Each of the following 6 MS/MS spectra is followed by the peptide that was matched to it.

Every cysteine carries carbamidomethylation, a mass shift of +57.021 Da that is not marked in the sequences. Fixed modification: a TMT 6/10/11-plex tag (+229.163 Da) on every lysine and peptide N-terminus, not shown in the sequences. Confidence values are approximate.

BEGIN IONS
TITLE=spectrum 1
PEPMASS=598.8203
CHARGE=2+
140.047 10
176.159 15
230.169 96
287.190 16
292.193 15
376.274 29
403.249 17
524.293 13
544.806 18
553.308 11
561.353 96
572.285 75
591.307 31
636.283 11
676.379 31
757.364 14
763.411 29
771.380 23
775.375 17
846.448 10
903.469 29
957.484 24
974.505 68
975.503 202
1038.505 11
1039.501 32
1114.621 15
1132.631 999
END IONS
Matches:
1. GM(+15.99)SDGQK, fairly confident
Calculated monoisotopic mass: 1195.6273 Da
Peak assignments:
230.169	whole tag
287.190	b1
376.274	y1
561.353	y3
572.285	b4-CH4SO
636.283	b4
676.379	y4
757.364	b6-CH4SO
763.411	y5
846.448	y6-CH4SO

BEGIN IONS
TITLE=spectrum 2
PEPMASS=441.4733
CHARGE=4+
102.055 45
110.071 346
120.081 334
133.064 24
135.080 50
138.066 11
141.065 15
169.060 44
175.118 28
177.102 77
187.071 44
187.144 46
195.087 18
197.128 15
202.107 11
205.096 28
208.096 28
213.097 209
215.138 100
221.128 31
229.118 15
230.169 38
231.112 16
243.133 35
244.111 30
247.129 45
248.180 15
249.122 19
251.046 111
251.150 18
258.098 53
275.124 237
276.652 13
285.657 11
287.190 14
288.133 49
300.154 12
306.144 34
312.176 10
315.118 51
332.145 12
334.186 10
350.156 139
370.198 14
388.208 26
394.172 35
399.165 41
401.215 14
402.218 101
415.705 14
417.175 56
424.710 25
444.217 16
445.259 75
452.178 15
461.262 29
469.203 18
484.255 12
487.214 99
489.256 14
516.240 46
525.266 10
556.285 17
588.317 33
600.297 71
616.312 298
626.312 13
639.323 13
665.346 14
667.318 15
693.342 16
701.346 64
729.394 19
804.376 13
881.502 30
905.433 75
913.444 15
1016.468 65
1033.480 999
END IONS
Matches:
1. GDDVIEGFTIHHHG, confident
Calculated monoisotopic mass: 1761.8637 Da
Peak assignments:
102.055	immonium E
110.071	immonium H
120.081	immonium F
195.087	y2-H2O
213.097	y2
230.169	whole tag
244.111	y4++
287.190	b1
288.133	int(GFT-H2O)
300.154	int(IEG)
306.144	int(GFT)
332.145	y3-H2O
350.156	y3
388.208	int(IHH)
402.218	b2
415.705	y7-H2O++
424.710	y7++
444.217	y8-H2O++
469.203	y4-H2O
487.214	y4
489.256	int(TIHH)
525.266	int(IHHH)
588.317	a4
600.297	y5
616.312	b4
701.346	y6
729.394	b5
905.433	y8
1016.468	y9-H2O

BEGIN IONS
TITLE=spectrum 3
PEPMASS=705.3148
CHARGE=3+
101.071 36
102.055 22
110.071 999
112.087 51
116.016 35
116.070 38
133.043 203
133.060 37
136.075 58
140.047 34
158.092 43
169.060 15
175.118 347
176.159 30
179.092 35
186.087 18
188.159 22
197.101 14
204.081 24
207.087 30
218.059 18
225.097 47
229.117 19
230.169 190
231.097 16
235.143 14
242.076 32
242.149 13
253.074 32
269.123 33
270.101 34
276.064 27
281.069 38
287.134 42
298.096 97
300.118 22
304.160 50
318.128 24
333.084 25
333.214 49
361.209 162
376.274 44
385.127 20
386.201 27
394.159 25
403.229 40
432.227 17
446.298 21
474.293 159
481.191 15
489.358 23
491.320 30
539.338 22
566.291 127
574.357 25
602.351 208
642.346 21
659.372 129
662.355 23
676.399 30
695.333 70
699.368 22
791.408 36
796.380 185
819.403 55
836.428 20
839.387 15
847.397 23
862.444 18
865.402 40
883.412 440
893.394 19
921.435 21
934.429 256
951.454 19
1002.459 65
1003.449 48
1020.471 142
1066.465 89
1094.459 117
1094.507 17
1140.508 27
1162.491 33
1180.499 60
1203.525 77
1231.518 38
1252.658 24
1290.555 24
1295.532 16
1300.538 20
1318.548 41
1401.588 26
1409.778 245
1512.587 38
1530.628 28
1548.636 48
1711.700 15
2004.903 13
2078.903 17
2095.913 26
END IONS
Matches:
1. MLQGCDCHSTEYVER, confident
Calculated monoisotopic mass: 2112.9230 Da
Peak assignments:
101.071	immonium Q
102.055	immonium E
110.071	immonium H
112.087	immonium R-NH3
133.043	immonium C(cam)
136.075	immonium Y
158.092	y1-NH3
175.118	y1
186.087	int(QG)
197.101	int(HS-CO)
207.087	int(HS-H2O)
218.059	int(GC)
225.097	int(HS)
229.117	int(VE)
230.169	whole tag
231.097	int(TE)
242.149	int(LQ)
270.101	int(CH-CO)
276.064	int(CD)
287.134	y2-NH3
298.096	int(CH)
300.118	int(STE-H2O)
304.160	y2
318.128	int(STE)
333.084	int(GCD)
333.214	a1
361.209	b1
385.127	int(CHS)
386.201	y3-NH3
394.159	int(TEY)
403.229	y3
446.298	a2
474.293	b2
481.191	int(STEY)
566.291	y4
574.357	a3
602.351	b3
642.346	b4-NH3
659.372	b4
695.333	y5
791.408	a5
796.380	y6
819.403	b5
865.402	y7-H2O
883.412	y7
934.429	b6
1002.459	y8-H2O
1003.449	y8-NH3
1020.471	y8
1066.465	a7
1094.459	b7
1162.491	y9-H2O
1180.499	y9
1203.525	a8
1231.518	b8
1290.555	a9
1295.532	y10
1300.538	b9-H2O
1318.548	b9
1401.588	b10-H2O
1512.587	y12
1530.628	b11-H2O
1548.636	b11
1711.700	b12

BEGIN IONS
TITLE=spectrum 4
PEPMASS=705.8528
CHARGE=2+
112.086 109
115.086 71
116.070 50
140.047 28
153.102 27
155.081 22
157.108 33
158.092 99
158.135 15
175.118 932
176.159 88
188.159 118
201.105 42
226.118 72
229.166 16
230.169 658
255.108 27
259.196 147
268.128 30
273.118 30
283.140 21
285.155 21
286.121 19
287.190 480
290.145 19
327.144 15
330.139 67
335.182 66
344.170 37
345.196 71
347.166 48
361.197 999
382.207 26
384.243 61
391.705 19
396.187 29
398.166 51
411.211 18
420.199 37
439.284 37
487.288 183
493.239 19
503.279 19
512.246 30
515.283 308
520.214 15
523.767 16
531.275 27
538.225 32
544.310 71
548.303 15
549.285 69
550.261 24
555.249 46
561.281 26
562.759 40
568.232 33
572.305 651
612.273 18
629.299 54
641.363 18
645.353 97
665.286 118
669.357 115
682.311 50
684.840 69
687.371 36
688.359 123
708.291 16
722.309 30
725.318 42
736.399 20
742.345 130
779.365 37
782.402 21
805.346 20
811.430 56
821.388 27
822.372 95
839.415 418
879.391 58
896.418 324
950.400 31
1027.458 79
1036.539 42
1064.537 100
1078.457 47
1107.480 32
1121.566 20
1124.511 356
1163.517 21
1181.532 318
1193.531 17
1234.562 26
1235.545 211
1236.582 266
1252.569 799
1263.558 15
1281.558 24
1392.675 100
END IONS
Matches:
1. GPMGPP(+15.99)GPQGDR, confident
Calculated monoisotopic mass: 1409.6924 Da
Peak assignments:
112.086	immonium R-NH3
155.081	int(GP)
157.108	y1-H2O
158.092	y1-NH3
175.118	y1
226.118	int(PQ)
230.169	whole tag
259.196	a1
268.128	int(GPP(+15.99))
273.118	y2-NH3
283.140	int(GPQ)
286.121	int(PMG)
287.190	b1
290.145	y2
330.139	y3-NH3
347.166	y3
384.243	b2
396.187	int(P(+15.99)GPQ)
398.166	int(PQGD)
420.199	y8++
487.288	a3
493.239	int(PP(+15.99)GPQ)
515.283	b3
544.310	a4
550.261	int(PP(+15.99)GPQG)
555.249	y5-NH3
562.759	y11++
568.232	int(P(+15.99)GPQGD)
572.305	b4
612.273	y6-NH3
629.299	y6
641.363	a5
669.357	b5
725.318	y7-NH3
742.345	y7
782.402	b6
821.388	y8-H2O
822.372	y8-NH3
879.391	y9-NH3
896.418	y9
1027.458	y10
1036.539	a9
1064.537	b9
1107.480	y11-NH3
1121.566	b10
1124.511	y11
1236.582	b11

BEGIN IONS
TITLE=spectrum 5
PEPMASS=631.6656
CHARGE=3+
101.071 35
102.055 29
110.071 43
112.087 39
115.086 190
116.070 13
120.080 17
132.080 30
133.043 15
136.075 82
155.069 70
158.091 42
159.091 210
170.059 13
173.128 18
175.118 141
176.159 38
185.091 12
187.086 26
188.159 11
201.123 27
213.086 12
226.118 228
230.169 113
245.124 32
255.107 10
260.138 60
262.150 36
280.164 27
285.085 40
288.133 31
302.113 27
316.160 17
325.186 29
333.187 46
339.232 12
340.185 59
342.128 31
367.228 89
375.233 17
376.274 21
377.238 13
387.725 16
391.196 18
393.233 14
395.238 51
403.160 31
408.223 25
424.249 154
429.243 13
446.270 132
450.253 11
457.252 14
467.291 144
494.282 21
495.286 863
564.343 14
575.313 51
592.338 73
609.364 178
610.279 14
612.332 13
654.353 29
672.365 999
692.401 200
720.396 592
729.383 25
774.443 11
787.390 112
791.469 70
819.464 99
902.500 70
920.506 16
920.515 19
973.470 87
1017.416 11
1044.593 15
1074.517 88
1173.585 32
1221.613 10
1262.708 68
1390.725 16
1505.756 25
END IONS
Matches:
1. HGAPQVTWDPELASR, confident
Calculated monoisotopic mass: 1891.9743 Da
Peak assignments:
101.071	immonium Q
102.055	immonium E
110.071	immonium H
112.087	immonium R-NH3
158.091	y1-NH3
159.091	immonium W
173.128	int(VT-CO)
175.118	y1
185.091	int(DP-CO)
201.123	int(VT)
213.086	int(DP)
226.118	int(PQ)
230.169	whole tag
245.124	y2-NH3
260.138	int(TW-CO)
262.150	y2
288.133	int(TW)
302.113	int(WD)
316.160	y3-NH3
325.186	int(PQV)
333.187	y3
339.232	a1
340.185	int(PEL)
342.128	int(DPE)
367.228	b1
403.160	int(TWD)
424.249	b2
429.243	y4-NH3
446.270	y4
467.291	a3
495.286	b3
564.343	a4
575.313	y5
592.338	b4
654.353	y6-H2O
672.365	y6
692.401	a5
720.396	b5
787.390	y7
791.469	a6
819.464	b6
902.500	b7-H2O
920.515	b7
973.470	y8
1074.517	y9
1173.585	y10
1221.613	b9

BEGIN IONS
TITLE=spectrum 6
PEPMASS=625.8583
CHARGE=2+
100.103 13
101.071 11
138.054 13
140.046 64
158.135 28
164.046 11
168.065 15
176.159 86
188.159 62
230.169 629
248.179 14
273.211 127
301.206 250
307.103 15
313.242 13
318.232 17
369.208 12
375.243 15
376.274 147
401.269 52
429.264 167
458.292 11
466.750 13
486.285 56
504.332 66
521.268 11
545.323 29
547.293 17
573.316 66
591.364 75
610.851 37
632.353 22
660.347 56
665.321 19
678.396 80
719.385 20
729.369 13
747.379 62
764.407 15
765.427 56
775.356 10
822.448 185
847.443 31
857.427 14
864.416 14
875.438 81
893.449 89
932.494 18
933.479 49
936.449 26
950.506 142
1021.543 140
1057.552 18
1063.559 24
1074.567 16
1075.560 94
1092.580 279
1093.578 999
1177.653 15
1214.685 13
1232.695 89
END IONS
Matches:
1. AQGSSSQK, confident
Calculated monoisotopic mass: 1249.7032 Da
Peak assignments:
101.071	immonium Q
230.169	whole tag
273.211	a1
301.206	b1
376.274	y1
401.269	a2
429.264	b2
458.292	a3
466.750	y7-H2O++
486.285	b3
504.332	y2
545.323	a4
573.316	b4
591.364	y3
632.353	a5
660.347	b5
678.396	y4
719.385	a6
729.369	b6-H2O
747.379	b6
765.427	y5
822.448	y6
847.443	a7
857.427	b7-H2O
875.438	b7
932.494	y7-H2O
933.479	y7-NH3
950.506	y7

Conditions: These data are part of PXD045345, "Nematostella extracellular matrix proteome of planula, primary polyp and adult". This sample is of Nematostella vectensis origin. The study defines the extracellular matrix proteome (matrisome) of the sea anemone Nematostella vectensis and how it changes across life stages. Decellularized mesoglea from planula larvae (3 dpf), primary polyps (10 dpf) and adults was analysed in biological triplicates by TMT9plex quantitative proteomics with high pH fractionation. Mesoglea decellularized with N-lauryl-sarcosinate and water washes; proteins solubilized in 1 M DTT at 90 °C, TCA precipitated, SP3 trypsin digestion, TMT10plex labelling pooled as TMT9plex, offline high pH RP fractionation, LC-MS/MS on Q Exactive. The peptides come from proteins digested with trypsin. Mass spectrometer used: Q Exactive.